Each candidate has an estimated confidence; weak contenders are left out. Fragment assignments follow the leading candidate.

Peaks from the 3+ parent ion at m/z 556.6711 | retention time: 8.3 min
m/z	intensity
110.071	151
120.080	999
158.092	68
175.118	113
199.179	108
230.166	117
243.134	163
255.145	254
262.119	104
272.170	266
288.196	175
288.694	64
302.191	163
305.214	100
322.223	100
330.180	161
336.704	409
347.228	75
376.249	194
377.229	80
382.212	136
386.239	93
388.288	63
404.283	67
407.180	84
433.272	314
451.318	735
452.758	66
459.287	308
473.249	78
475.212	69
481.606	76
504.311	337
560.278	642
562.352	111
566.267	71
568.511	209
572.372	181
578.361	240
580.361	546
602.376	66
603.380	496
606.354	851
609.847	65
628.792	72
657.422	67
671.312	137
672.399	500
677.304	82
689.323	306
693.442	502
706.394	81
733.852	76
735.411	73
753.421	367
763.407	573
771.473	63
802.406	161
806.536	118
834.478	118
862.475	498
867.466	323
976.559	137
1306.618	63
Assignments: 451.318 = y1 +K[+304.2071] | 580.361 = y2 +E | 693.442 = y3 +I | 347.228 = y3++ | 806.536 = y4 +L | 433.272 = b1 +[+304.2071]-Q | 504.311 = b2 +A | 603.380 = b3 +V | 763.407 = b4 +C[+57.0215] | 862.475 = b5 +V | 562.352 = y2-H2O | 609.847 = y8-NH3++ | 735.411 = a4 | 834.478 = a5 | 305.214 = whole tag
Candidate: [+304.2071]-QAVC[+57.0215]VLIEK[+304.2071]
Estimated probability: 99%
Modified residues: a TMTpro tag on the N-terminus, carbamidomethylation on C4 and a TMTpro tag on K9; Molecular formula: C62[13C]14H132N14[15N]4O20S; Theoretical neutral mass: 1666.9937 Da; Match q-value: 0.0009; Protein: Tubulin-specific chaperone D (TBCD, Q9BTW9); Protein positions: 678-686

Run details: Sample: Homo sapiens. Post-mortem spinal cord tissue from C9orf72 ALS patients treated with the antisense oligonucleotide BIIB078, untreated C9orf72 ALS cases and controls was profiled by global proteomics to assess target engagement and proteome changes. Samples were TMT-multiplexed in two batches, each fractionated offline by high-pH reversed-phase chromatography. Sample details: run type: fraction series; material: spinal cord tissue; extract: high-pH reversed-phase peptide fraction; fraction: 05. Cleaved with trypsin. The peptide ions were fragmented by HCD; the mass spectrometer was Orbitrap Astral.